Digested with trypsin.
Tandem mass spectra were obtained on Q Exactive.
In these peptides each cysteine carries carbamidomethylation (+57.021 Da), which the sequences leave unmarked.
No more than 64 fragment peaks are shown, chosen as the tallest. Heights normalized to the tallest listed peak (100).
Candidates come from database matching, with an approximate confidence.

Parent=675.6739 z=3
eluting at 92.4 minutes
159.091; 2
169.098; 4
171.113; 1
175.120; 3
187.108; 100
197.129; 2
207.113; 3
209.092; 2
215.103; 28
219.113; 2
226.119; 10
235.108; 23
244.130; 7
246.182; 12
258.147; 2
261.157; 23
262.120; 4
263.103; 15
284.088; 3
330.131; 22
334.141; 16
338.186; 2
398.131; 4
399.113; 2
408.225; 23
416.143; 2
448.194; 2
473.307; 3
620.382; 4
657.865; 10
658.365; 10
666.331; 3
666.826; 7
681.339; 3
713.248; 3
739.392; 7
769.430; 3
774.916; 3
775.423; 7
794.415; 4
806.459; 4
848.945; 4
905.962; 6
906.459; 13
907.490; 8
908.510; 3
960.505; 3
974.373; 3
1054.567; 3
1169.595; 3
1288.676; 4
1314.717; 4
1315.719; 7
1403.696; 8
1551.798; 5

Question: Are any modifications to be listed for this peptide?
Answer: No modification to report.

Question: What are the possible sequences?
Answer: DVDFAYPTRPDNLIFNK
Confidence: firm, 99%

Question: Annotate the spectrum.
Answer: 187.11: a2 | 207.11: internal AY-CO | 215.10: b2 | 219.11: internal FA | 235.11: internal AY | 244.13: y2-NH3 | 261.16: y2 | 262.12: internal FN | 263.10: internal DF | 330.13: b3 | 334.14: internal DFA | 408.23: y3 | 657.87: y11++ | 658.37: y11++ isotope | 739.39: y12++ | 774.92: y13++ | 905.96: y15++ | 1314.72: y11

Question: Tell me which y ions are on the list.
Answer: y2, y3, y11, y12, y13 and y15.